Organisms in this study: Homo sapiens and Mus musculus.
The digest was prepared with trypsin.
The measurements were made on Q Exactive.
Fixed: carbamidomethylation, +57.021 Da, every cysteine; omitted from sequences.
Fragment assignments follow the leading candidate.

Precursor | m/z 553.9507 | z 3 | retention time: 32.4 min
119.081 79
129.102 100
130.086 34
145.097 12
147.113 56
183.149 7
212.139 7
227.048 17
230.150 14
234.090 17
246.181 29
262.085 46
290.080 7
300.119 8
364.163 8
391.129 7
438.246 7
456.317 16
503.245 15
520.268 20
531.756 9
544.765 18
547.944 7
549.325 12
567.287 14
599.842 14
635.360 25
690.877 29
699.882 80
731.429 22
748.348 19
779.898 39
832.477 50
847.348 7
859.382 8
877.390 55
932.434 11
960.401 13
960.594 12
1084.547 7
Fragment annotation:
y1	147.113
y4	456.317
b7	877.390
y1-18	129.102
y1-17	130.086
b7-18	859.382
b8-18	960.401
b13-18^2+	748.348
precursor-18^3+	547.944
Candidate: RCGSCQKTPEPVIK
Reliability: low
Other candidates: none found